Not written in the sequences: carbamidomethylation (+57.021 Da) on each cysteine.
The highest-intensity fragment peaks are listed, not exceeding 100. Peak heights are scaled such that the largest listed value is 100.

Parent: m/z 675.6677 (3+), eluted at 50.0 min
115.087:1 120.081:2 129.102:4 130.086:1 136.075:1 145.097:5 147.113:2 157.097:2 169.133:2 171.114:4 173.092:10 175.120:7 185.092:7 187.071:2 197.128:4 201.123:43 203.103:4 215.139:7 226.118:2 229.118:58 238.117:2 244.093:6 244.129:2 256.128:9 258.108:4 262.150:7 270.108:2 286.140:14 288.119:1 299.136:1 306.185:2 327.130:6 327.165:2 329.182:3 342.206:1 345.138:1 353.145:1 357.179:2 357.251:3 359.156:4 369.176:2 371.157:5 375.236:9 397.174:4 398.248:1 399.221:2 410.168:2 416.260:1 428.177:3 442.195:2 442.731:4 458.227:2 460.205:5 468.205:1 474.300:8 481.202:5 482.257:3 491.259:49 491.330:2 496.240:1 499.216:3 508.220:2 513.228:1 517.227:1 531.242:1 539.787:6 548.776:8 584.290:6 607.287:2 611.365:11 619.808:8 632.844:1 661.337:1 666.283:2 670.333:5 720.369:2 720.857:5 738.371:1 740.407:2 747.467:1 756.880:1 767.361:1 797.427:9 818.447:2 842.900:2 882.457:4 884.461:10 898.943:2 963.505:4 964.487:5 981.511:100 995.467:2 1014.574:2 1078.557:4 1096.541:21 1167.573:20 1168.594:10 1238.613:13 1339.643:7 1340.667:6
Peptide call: VELGDATTAADPSGEHVISR [secure]
Mods: none; Theoretical neutral mass: 2023.9811 Da; Error: +0.1 ppm; Share of listed intensity explained: 79%; Organism: Solanum lycopersicum; Measured neutral mass: 2023.981 Da; Residues whose order the peaks leave open: V1-E2, D5-A6
Labelled peaks: 145.097 internal AT-CO; 157.097 internal PS-CO; 171.114 internal LG; 173.092 internal AT; 175.120 y1; 185.092 internal PS; 187.071 internal DA; 201.123 a2; 203.103 internal TT; 226.118 internal TAA-H2O; 229.118 b2; 244.093 internal GDA; 244.129 internal TAA; 258.108 internal AAD; 262.150 y2; 270.108 internal DAT-H2O; 286.140 internal LGD; 288.119 internal DAT; 306.185 y5²⁺; 342.206 b3; 345.138 internal GDAT; 357.179 internal LGDA; 359.156 internal TAAD; 371.157 internal ADPS; 375.236 y3; 399.221 b4; 442.731 y8²⁺; 474.300 y4; 482.257 y9-H2O²⁺; 491.259 y9²⁺; 496.240 b5-H2O; 548.776 y10²⁺; 584.290 y11²⁺; 607.287 internal PSGEHV; 611.365 y5; 619.808 y12²⁺; 661.337 y13-H2O²⁺; 670.333 y13²⁺; 720.857 y14²⁺; 740.407 y6; 797.427 y7; 884.461 y8; 898.943 y18²⁺; 963.505 y9-H2O; 964.487 y9-NH3; 981.511 y9; 1096.541 y10; 1167.573 y11; 1238.613 y12; 1339.643 y13

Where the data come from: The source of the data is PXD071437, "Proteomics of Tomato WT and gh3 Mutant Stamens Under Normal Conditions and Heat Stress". Sample source (organism): Solanum lycopersicum. Conditions of this sample: strain: Micro-Tom; material: stamens from 10 mm floral buds. For digestion, trypsin was used. The mass spectrometer used for acquisition was Q Exactive.